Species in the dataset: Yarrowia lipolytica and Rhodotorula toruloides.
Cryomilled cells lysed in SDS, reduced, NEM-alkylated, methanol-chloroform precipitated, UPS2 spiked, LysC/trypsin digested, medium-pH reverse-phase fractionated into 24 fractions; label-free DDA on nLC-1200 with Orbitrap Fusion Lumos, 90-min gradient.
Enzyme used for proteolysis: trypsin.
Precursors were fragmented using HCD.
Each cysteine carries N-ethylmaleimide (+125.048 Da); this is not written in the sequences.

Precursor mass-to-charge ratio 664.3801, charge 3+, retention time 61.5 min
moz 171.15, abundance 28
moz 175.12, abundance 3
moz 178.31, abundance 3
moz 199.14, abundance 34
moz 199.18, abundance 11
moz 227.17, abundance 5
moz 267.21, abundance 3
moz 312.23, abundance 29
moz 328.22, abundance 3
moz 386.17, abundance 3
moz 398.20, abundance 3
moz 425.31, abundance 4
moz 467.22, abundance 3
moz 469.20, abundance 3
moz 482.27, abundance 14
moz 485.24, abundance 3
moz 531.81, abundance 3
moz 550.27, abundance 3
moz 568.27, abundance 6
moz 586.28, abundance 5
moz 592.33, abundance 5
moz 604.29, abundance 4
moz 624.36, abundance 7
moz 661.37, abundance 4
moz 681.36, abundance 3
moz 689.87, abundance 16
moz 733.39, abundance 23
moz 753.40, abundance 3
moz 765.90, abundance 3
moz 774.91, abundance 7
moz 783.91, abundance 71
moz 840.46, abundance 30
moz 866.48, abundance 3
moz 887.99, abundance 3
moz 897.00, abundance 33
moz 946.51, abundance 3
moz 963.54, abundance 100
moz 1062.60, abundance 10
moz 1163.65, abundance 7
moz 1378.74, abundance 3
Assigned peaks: y1 +R = 175.12 | y5 = 624.36 | y6 +E = 753.40 | y7 +L = 866.48 | y8 +P = 963.54 | y8^2 = 482.27 | y9 +V = 1062.60 | y9^2 = 531.81 | y10 +T = 1163.65 | y12^2 +GT = 661.37 | y13 +G = 1378.74 | y13^2 = 689.87 | y14^2 +S = 733.39 | y15^2 +T = 783.91 | y16^2 +I = 840.46 | y17^2 +L = 897.00 | b2 +VV = 199.14 | b3 +L = 312.23 | b4 +I = 425.31 | y8-NH3 = 946.51 | y13-NH3^2 = 681.36 | y15-H2O^2 = 774.91 | y17-H2O^2 = 887.99 | a2 = 171.15 | int LI-CO = 199.18 | int LI = 227.17 | int LIT = 328.22
Best match: VVLITSGGTTVPLEHNVVR - 99%
Modified residues: none
Chemical formula: C88H151N25O27
Calculated mass: 1990.1211 Da
Mass error: -1.3 ppm
Explained intensity: 91%
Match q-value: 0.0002
Observed mass: 1990.118 Da